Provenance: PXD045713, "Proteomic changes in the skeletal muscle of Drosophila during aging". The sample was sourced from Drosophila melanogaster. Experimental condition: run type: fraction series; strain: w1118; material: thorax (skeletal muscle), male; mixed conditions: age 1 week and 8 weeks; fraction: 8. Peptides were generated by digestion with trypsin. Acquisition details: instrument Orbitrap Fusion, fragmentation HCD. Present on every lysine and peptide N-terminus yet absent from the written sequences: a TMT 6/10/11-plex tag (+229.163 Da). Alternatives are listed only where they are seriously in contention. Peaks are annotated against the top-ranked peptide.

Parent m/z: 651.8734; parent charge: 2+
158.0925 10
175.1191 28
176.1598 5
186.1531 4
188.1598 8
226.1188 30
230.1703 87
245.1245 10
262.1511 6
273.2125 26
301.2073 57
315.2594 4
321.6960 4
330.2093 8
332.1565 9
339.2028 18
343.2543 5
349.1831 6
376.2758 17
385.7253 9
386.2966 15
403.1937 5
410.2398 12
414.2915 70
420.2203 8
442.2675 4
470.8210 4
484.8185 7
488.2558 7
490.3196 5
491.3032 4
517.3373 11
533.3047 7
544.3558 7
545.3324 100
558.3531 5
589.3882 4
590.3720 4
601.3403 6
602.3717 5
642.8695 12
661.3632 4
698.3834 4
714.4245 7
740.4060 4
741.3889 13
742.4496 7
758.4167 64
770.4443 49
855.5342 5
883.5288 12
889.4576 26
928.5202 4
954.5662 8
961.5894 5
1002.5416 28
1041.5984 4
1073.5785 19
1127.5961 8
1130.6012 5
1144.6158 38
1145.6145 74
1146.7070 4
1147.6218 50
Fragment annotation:
m/z 175.1191: y1
m/z 262.1511: y2
m/z 349.1831: y3
m/z 420.2203: y4
m/z 533.3047: y5
m/z 661.3632: y6
m/z 758.4167: y7
m/z 889.4576: y8
m/z 1002.5416: y9
m/z 301.2073: b1
m/z 414.2915: b2
m/z 545.3324: b3
m/z 770.4443: b5
m/z 883.5288: b6
m/z 954.5662: b7
m/z 1041.5984: b8
m/z 158.0925: y1-NH3
m/z 245.1245: y2-NH3
m/z 332.1565: y3-NH3
m/z 403.1937: y4-NH3
m/z 740.4060: y7-H2O
m/z 741.3889: y7-NH3
m/z 273.2125: a1
m/z 386.2966: a2
m/z 517.3373: a3
m/z 742.4496: a5
m/z 855.5342: a6
m/z 642.8695: precursor-H2O²⁺
m/z 226.1188: int(PQ)
m/z 339.2028: int(PQL)
m/z 410.2398: int(PQLA)
m/z 230.1703: tag ion
First choice: ALMPQLASSR
Estimated probability: 0.99
Mods: only the fixed ones; Formula: C53[13C]4H100N15[15N]O16S; Theoretical neutral mass: 1301.7328 Da; Share of listed intensity explained: 69%; Source protein: Cullin-associated NEDD8-dissociated protein 1 (Cand1, Q9VKY2); Residues: 177-186; Organism: Drosophila melanogaster; Measured neutral mass: 1301.732 Da; Order not fixed by the main ion series: none